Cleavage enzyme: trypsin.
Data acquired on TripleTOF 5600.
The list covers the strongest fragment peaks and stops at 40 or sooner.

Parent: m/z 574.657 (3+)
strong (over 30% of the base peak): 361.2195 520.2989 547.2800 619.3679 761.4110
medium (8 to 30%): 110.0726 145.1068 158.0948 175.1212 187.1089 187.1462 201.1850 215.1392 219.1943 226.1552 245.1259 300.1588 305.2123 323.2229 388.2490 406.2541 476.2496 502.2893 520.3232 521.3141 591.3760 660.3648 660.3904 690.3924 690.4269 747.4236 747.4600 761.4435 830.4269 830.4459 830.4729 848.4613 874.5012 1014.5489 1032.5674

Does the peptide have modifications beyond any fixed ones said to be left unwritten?
Yes, modified as follows: an iTRAQ 8-plex tag on the N-terminus.

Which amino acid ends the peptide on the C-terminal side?
Residue: arginine (R).

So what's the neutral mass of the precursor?
Result 1720.949 Da; calc: (m/z − 1.00728) × 3.

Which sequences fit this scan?
[+304.2054]-TNVAGTLTLADVSR
Estimated probability: 99%

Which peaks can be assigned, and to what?
175.12: y(1) +R; 361.22: y(3) +VS; 476.25: y(4) +D; 547.28: y(5) +A; 660.36: y(6) +L; 761.41: y(7) +T; 874.50: y(8) +L; 1032.57: y(10) +GT; 406.25: b(1) +[+304.2054]-T; 520.30: b(2) +N; 619.37: b(3) +V; 690.39: b(4) +A; 747.42: b(5) +G; 848.46: b(6) +T; 158.09: y(1)-NH3; 245.13: y(2)-NH3; 1014.55: y(10)-H2O; 502.29: b(2)-H2O; 830.47: b(6)-H2O; 591.38: a(3); 215.14: internal TL; 305.21: cleaved tag

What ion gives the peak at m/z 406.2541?
It is b(1) at m/z 406.2541: the first residue (T), charge 1+.

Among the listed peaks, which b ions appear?
b1, b2, b3, b4, b5 and b6.

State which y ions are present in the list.
y1, y3, y4, y5, y6, y7, y8 and y10.